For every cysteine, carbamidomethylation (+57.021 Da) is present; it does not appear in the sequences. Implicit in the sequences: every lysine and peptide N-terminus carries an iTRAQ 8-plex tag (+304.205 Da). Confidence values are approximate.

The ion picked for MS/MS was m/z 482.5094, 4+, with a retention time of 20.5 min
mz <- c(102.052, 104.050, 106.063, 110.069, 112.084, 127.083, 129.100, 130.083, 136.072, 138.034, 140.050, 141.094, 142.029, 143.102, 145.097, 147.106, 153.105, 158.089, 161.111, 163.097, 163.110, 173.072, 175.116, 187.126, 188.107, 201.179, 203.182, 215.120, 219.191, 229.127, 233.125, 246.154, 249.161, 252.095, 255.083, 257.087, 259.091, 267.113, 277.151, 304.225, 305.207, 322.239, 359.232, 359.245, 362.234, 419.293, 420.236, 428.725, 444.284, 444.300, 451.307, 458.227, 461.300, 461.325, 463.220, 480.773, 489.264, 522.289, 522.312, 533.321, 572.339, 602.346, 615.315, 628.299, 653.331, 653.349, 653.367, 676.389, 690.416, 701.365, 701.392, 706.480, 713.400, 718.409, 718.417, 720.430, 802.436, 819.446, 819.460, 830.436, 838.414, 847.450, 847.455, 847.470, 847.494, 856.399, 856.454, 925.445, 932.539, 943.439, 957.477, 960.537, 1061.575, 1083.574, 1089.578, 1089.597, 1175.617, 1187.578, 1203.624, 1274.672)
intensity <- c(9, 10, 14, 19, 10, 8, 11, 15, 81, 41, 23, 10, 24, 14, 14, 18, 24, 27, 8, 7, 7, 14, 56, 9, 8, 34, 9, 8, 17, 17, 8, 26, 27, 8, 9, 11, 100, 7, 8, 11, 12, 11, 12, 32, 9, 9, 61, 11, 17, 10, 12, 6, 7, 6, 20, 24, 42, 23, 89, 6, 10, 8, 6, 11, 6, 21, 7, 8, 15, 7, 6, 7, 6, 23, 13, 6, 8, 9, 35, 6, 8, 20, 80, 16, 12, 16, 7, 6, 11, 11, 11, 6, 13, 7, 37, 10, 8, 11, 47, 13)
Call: RQEEIENAMYLAR (high, 99%)
Elemental formula: C75[13C]7H135N24[15N]O26S
Theoretical neutral mass: 1925.9936 Da
Error: +7.7 ppm
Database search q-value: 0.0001
Precursor neutral mass: 1926.008 Da
Peaks accounted for: 522.312 -> y4, 847.455 -> b4, 175.116 -> y1, 1203.624 -> b7, 1089.578 -> b6, 819.460 -> a4, 359.245 -> y3, 158.089 -> y1-NH3, 246.154 -> y2, 480.773 -> b5^2+, 653.349 -> y5, 229.127 -> y2-NH3, 690.416 -> a3, 718.417 -> b3, 1274.672 -> b8, 932.539 -> a5, 104.050 -> imm. M, 572.339 -> b2-NH3, 838.414 -> y7, 830.436 -> b4-NH3, 960.537 -> b5, 701.392 -> b3-NH3

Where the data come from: Sample from Arachis hypogaea. Sample conditions: run type: fraction series; material: shell; extract: high-pH reversed-phase peptide fraction; itraq channels: mixed treatment conditions. Peptides were produced with trypsin as the protease. MS/MS acquired on TripleTOF 5600.